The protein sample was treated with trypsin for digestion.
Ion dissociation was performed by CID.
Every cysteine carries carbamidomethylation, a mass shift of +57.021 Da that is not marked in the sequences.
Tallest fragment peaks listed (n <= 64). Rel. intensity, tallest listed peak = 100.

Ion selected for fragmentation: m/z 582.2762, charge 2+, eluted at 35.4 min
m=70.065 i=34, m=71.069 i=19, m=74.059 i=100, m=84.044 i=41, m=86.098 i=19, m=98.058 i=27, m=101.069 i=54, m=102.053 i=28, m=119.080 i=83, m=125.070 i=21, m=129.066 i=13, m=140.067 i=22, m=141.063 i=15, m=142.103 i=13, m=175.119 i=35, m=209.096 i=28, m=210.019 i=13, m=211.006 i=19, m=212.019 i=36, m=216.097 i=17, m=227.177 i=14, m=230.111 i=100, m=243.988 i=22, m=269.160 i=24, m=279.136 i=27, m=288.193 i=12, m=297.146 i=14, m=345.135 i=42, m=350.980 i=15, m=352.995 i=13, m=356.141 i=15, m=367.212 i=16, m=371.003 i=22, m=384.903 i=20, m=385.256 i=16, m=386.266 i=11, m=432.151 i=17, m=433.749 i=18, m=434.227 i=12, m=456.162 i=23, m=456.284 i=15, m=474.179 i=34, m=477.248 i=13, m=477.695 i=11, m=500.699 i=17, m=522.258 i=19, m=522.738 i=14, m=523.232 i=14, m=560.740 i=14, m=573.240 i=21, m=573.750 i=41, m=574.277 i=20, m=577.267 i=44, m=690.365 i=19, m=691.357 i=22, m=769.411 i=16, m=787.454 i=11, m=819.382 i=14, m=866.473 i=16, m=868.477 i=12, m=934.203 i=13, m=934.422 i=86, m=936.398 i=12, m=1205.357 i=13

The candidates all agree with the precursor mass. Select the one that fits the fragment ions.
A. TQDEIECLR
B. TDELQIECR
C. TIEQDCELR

Answer: A
Matched b and y ions by option: 7 for A, 2 for B and 2 for C.

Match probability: 90%
Annotation: b2 = 230.111 | a1 = 74.059 | y7 = 934.422 | imm(Q) = 101.069 | y4 = 577.267 | b3 = 345.135 | precursor-NH3^2+ = 573.750 | imm(E-H2O) = 84.044 | y1 = 175.119 | b4 = 474.179 | imm(E) = 102.053 | b4-H2O = 456.162 | y5 = 690.365 | imm(L/I) = 86.098 | y6 = 819.382 | y8-H2O^2+ = 522.738 | y8-NH3^2+ = 523.232